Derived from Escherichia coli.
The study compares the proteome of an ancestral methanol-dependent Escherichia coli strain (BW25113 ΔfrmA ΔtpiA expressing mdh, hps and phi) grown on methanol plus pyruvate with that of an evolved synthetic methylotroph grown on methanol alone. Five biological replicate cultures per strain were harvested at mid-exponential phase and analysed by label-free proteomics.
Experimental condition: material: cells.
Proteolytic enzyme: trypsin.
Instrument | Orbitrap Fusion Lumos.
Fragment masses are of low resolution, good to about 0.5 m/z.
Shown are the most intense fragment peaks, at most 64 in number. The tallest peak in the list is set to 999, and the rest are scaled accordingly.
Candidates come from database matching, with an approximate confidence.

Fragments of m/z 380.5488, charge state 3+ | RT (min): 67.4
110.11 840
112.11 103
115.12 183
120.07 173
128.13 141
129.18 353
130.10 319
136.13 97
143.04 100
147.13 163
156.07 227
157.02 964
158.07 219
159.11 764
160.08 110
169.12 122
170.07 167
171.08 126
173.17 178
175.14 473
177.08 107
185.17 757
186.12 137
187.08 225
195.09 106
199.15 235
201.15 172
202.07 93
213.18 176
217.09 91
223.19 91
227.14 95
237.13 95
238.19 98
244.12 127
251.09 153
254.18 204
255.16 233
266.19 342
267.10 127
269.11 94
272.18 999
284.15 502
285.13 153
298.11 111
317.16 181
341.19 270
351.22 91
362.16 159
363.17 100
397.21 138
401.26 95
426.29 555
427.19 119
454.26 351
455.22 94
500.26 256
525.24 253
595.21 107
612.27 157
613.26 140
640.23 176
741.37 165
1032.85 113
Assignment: RPSLWVEPR (confidence 0.99)
Elemental formula: C52H82N16O13; Precursor mass error: -0.1 ppm; Share of listed intensity explained: 36%; From protein: Glucans biosynthesis protein D (mdoD, Q8X9V1); Species: Escherichia coli; Measured neutral mass: 1138.625 Da; Order not fixed by the main ion series: R1-P2
Peak annotations:
ion	m/z
y1 +R	175.14
y2 +P	272.18
y3 +E	401.26
y3++	201.15
y4 +V	500.26
b2 +RP	254.18
b3 +S	341.19
b4 +L	454.26
y1-H2O	157.02
y2-NH3	255.16
b2-NH3	237.13
a1	129.18
W immonium	159.11
b4 isotope	455.22